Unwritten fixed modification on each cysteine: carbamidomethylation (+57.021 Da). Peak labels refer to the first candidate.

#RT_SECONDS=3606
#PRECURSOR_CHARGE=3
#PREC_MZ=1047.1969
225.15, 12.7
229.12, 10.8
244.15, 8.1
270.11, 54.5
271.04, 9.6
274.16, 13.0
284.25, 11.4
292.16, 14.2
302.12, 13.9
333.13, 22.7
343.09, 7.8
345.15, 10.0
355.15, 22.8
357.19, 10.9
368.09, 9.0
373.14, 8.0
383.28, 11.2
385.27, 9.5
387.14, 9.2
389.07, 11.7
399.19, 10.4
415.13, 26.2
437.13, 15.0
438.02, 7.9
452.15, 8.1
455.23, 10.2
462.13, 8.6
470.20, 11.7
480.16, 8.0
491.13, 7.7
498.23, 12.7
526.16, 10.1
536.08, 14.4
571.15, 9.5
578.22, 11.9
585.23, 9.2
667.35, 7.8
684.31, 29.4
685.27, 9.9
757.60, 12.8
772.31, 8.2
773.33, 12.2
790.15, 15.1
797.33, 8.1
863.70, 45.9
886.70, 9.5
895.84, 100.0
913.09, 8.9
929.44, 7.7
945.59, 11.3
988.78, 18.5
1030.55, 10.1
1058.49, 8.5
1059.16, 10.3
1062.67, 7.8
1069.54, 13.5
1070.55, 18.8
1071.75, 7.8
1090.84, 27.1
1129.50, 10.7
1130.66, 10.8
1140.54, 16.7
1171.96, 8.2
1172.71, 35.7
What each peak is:
y16^2: 895.84
b3: 270.11
b7: 684.31
y3: 333.13
b5: 498.23
y7: 773.33
b4: 383.28
y10: 1129.50
b7 iso1: 685.27
y7^2: 387.14
y4: 462.13
y21^2: 1171.96
b8: 797.33
b7^2: 343.09
y8: 929.44
Peptide call: VGLIDADIYGFSVPDMM(ox)GITVRPTIEGEK
Match probability: 0.45
Also possible: VGLIDADIYGFSVPDM(ox)MGITVRPTIEGEK 0.40
The fragments leave the site open.
Source protein: Iron-sulfur cluster carrier protein (salA, P50863)
Protein's organism: Bacillus subtilis

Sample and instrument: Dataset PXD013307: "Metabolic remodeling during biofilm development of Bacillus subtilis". Sample source (organism): Bacillus subtilis subsp. subtilis NCIB 3610 = ATCC 6051 = DSM 10. Sample conditions: strain: NCIB 3610; material: pellicle biofilm cells; time: 32 h. The enzyme used for digestion was trypsin. Fragmentation was carried out by HCD. Fragments were measured at unit resolution, so match them within 0.5 m/z.